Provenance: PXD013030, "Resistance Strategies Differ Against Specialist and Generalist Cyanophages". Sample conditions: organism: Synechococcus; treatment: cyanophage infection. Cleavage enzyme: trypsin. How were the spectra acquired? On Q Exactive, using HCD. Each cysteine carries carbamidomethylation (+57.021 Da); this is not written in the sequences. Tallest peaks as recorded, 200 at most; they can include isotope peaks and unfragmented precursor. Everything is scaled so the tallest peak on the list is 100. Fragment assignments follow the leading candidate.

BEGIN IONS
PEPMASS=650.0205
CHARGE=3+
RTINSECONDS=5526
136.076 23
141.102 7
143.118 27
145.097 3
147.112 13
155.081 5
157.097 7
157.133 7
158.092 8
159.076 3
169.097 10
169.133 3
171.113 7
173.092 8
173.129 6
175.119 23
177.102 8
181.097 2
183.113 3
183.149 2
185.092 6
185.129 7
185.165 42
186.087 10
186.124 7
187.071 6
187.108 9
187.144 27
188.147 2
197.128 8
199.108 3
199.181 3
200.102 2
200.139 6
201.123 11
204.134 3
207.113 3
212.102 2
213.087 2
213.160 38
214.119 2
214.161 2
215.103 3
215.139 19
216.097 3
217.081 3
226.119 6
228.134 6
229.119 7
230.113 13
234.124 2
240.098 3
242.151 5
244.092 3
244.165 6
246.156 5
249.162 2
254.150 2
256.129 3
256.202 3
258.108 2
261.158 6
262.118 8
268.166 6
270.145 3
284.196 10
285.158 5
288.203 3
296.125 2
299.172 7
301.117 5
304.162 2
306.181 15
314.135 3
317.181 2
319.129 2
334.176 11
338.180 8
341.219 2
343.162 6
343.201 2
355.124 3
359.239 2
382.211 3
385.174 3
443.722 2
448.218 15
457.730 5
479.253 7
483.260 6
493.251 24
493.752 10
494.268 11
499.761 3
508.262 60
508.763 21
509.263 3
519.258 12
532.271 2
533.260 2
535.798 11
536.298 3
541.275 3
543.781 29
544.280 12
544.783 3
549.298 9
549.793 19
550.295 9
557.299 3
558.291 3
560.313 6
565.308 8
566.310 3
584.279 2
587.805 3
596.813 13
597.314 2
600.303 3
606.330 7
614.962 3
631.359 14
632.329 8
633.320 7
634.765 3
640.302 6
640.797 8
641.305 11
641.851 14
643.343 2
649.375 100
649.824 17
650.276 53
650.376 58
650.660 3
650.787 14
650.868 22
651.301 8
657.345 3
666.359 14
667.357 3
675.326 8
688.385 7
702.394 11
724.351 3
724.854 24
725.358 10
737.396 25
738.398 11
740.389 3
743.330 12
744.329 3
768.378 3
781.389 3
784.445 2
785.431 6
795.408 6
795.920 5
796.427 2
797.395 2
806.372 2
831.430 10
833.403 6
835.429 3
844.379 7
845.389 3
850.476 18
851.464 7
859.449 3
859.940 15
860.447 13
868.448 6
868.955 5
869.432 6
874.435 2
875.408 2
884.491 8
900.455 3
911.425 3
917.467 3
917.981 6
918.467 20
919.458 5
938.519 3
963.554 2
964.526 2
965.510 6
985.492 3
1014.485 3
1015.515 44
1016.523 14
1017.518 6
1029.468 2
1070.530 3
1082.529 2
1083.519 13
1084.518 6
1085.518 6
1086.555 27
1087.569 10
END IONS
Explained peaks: 175.119: y1 +R, 338.180: y2 +Y, 494.268: y4 +GV, 565.308: y5 +A, 666.359: y6 +T, 737.396: y7 +A, 850.476: y8 +I, 963.554: y9 +L, 643.343: y12++ +HNA, 740.389: y14++ +GH, 868.448: y16++ +QQ, 917.981: y17++ +V, 213.160: b2 +IV, 341.219: b3 +Q, 457.730: b8++, 985.492: b9 +A, 493.251: b9++, 549.793: b10++ +L, 606.330: b11++ +I, 641.851: b12++ +A, 158.092: y1-NH3, 795.408: y15-H2O++, 795.920: y15-NH3++, 859.449: y16-H2O++, 859.940: y16-NH3++, 541.275: b10-NH3++, 185.165: a2, 212.102: internal TAG-H2O, 228.134: internal AGV, 230.113: internal TAG, 299.172: internal NAL, 136.076: Y immonium, 214.161: b2 13C, 493.752: b9++ 13C, 550.295: b10++ 13C, 566.310: y5 13C, 667.357: y6 13C, 738.398: y7 13C, 796.427: y15-NH3++ 13C, 860.447: y16-NH3++ 13C, 868.955: y16++ 13C
Interpretation: IVQQGHHNALIATAGVYR - 99%
Intensity explained: 24%
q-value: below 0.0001
Stretches of unproven order: G5-H6, H7-N8, G15-V16